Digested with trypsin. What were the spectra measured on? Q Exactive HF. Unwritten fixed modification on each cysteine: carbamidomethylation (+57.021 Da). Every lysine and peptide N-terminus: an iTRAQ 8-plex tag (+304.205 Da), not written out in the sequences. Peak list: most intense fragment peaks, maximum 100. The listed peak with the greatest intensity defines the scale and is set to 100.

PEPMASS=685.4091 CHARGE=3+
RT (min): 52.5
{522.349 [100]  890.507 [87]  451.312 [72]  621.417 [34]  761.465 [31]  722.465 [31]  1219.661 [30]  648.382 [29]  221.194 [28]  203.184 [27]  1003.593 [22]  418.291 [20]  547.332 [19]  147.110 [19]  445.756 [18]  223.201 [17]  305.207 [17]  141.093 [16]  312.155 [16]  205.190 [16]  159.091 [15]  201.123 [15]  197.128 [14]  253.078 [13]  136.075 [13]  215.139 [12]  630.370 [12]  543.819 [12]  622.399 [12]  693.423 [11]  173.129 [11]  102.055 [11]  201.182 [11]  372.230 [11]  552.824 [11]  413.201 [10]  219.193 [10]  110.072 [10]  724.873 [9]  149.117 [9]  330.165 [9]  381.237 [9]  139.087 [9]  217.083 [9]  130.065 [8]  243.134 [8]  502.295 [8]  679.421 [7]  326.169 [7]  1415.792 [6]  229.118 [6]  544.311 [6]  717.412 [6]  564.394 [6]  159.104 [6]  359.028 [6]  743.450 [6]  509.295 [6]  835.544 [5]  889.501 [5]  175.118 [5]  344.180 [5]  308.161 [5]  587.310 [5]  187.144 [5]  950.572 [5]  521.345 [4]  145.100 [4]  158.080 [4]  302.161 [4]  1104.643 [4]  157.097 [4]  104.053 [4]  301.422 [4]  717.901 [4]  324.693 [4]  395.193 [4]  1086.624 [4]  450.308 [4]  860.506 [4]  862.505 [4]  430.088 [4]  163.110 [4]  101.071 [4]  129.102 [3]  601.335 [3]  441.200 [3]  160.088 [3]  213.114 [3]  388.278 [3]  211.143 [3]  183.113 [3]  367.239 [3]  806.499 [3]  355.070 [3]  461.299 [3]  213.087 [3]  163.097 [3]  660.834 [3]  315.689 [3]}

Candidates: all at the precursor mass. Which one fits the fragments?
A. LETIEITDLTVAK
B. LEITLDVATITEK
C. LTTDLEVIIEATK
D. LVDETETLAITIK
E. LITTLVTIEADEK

Choose A, LETIEITDLTVAK. Matched fragment ions of the b and y series: 14 for A, 4 for B, 2 for C, 3 for D and 2 for E.

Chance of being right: 99%
Labelled peaks: [(102.055, "imm E"), (173.129, "internal-TV-CO"), (183.113, "internal-TV-H2O"), (201.123, "internal-TV"), (229.118, "internal-DL"), (243.134, "internal-IE"), (305.207, "whole tag"), (312.155, "internal-ITD-H2O"), (326.169, "internal-ETI-H2O"), (330.165, "internal-ITD"), (344.180, "internal-ETI"), (418.291, "b1"), (451.312, "y1"), (522.349, "y2"), (547.332, "b2"), (621.417, "y3"), (630.370, "b3-H2O"), (648.382, "b3"), (722.465, "y4"), (743.450, "b4-H2O"), (761.465, "b4"), (835.544, "y5"), (862.505, "a5"), (890.507, "b5"), (950.572, "y6"), (1003.593, "b6"), (1086.624, "b7-H2O"), (1104.643, "b7"), (1219.661, "b8"), (1415.792, "b10-H2O")]